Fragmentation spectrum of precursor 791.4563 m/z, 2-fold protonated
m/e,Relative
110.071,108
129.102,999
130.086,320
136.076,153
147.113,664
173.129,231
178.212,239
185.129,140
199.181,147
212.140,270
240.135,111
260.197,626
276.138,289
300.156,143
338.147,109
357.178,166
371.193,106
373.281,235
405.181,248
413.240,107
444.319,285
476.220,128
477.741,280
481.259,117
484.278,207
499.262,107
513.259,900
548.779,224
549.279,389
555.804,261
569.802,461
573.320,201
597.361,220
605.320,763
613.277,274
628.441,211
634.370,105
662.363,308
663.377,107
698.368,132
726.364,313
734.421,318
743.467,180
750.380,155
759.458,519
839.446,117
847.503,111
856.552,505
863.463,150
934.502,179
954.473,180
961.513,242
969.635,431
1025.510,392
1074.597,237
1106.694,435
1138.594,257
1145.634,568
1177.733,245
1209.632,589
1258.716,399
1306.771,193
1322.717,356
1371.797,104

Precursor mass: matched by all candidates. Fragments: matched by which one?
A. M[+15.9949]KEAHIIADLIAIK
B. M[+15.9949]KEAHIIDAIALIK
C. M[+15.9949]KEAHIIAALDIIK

Answer: B
How many b and y ions match? 20 for A, 26 for B and 18 for C.

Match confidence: 0.99
Annotated peaks: 129.102 y1-H2O | 513.259 b9++ | 605.320 b11++ | 147.113 y1 | 260.197 y2 | 1209.632 b11 | 1145.634 b11-CH4SO | 759.458 prec-CH4SO++ | 856.552 y8 | 569.802 b10++ | 1106.694 y10 | 969.635 y9 | 1258.716 b12-CH4SO | 1025.510 b9 | 549.279 b5-CH4SO | 1322.717 b12 | 130.086 y1-NH3 | 726.364 b6 | 662.363 b6-CH4SO | 276.138 b2 | 444.319 y4 | 477.741 b8++ | 613.277 b5 | 212.140 b2-CH4SO | 1138.594 b10 | 405.181 b3 | 1177.733 y11 | 961.513 b9-CH4SO | 1074.597 b10-CH4SO | 373.281 y3 | 628.441 y6 | 1306.771 y12 | 743.467 y7 | 954.473 b8 | 300.156 int IDA | 185.129 int AI | 698.368 a6 | 476.220 b4 | 839.446 b7 | 338.147 int EAH | 110.071 imm H | 413.240 int IIDA | 663.377 b6-CH4SO 13C | 371.193 int DAIA | 1371.797 b13-CH4SO